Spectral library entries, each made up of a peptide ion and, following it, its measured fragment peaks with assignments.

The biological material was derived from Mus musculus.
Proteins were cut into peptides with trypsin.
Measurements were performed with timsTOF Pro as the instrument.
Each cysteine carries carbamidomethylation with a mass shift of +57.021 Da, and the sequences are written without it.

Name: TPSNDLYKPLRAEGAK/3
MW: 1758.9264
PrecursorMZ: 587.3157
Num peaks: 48
317.109 1 SND internal
414.164 2 PSND internal
430.193 1 SNDL internal
515.209 2 b5
515.612 1
521.618 1
527.245 2 PSNDL internal
581.644 1 precursor-NH3³⁺
600.294 1 a6
624.360 1
628.298 2 b6
690.309 1 PSNDLY internal
695.383 2
713.392 3
743.389 1 b13²⁺
757.390 1
763.369 1
772.414 2 y14-H2O²⁺
791.355 1 b7
807.418 2 b15²⁺
817.412 1
823.479 3 y8-H2O
841.487 24 y8
969.581 8 y9
1132.646 8 y10
1227.740 1
1245.726 10 y11
1343.699 1
1360.770 10
1415.746 2
1433.746 2
1457.796 3
1474.794 17 y13
1486.837 2
1512.768 4
1530.790 3
1544.812 8 y14-NH3
1561.830 68 y14
1571.807 3
1631.828 2
1640.861 6 y15-H2O
1641.872 8 y15-H2O iso1
1658.882 100 y15
1715.906 2
1723.892 3
1741.912 16
1743.916 5
1759.931 76 precursor
P(correct): 0.99